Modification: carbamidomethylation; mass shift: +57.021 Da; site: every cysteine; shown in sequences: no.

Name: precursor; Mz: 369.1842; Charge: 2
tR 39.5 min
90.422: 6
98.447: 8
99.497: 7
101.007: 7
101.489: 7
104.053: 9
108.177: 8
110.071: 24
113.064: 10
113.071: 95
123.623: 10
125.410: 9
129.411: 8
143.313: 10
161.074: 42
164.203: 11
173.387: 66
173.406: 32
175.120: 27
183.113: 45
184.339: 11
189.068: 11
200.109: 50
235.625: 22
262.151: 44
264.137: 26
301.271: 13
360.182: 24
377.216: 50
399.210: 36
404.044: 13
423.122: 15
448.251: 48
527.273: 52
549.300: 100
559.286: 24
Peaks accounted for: y5 = 549.300, y3 = 377.216, y4 = 448.251, a2 = 161.074, y1 = 175.120, precursor-18(2+) = 360.182, b2 = 189.068, immonium M = 104.053
First choice: GMTATTR (strong, 95%)
Modified residues: none; Elemental formula: C28H52N10O11S; Matched intensity: 32%; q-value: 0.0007; Taxon: Ferrimicrobium acidiphilum; Order not fixed by the main ion series: G1-M2

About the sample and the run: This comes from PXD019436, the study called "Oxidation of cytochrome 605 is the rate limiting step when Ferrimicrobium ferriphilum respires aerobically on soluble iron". Source species: Ferrimicrobium acidiphilum DSM 19497. Sample details: run type: fraction series; strain: DSM 19497; material: cells; fraction: basic reverse phase fraction 12. The peptides result from digestion with trypsin. The mass spectrometer used was Orbitrap Fusion, with HCD as the fragmentation method.